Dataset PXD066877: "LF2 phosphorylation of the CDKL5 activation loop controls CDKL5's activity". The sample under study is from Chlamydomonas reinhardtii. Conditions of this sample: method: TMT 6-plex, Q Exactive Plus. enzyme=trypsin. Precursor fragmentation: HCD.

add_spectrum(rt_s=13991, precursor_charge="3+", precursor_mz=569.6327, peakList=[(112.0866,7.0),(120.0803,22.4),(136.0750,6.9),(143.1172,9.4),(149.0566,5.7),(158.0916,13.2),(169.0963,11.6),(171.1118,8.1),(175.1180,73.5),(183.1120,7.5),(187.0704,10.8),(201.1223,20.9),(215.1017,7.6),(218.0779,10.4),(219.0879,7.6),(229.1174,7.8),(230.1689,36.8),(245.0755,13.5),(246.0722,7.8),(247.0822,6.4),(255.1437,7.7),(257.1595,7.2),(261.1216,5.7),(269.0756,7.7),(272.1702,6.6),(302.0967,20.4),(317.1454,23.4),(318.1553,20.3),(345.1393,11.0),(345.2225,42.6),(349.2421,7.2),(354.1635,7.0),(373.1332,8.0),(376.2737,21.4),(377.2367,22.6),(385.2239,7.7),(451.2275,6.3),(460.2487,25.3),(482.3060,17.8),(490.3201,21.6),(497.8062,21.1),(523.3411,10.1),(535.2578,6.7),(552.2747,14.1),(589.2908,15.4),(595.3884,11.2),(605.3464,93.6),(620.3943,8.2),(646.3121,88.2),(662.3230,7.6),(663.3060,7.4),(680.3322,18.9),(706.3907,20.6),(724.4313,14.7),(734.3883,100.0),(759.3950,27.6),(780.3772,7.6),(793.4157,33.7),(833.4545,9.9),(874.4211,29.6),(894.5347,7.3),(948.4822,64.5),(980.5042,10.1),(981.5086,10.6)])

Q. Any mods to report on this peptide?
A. Yes, modified as follows: a TMT 6/10/11-plex tag on the N-terminus.

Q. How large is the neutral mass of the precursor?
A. 1705.876 Da [(m/z − 1.00728) × 3].

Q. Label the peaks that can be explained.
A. 175.1180 [y1 +R]; 345.2225 [y3 +AV]; 460.2487 [y4 +D]; 589.2908 [y5 +E]; 646.3121 [y6 +G]; 759.3950 [y7 +L]; 874.4211 [y8 +D]; 377.2367 [b1 +[+229.1629]-F]; 490.3201 [b2 +L]; 605.3464 [b3 +D]; 734.3883 [b4 +E]; 833.4545 [b5 +V]; 948.4822 [b6 +D]; 158.0916 [y1-NH3]; 257.1595 [y2-NH3]; 349.2421 [a1]; 706.3907 [a4]; 143.1172 [int(LG-CO)]; 171.1118 [int(LG)]; 187.0704 [int(GE)]; 201.1223 [int(LD-CO)]; 215.1017 [int(VD)]; 229.1174 [int(LD)]; 245.0755 [int(DE)]; 302.0967 [int(GED)]; 373.1332 [int(GEDA)]; 112.0866 [imm(R-NH3)]; 120.0803 [imm(F)]; 230.1689 [intact tag]

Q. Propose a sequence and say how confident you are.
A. [+229.1629]-FLDEVDLGEDAVR
Certainty: 99%

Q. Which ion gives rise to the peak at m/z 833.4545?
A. mz=833.4545; ion=b5; description=the first 5 residues (FLDEV), charge 1+

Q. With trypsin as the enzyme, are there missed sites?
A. No site was missed.

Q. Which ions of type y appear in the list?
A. y1, y3, y4, y5, y6, y7 and y8.

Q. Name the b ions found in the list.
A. b1, b2, b3, b4, b5 and b6.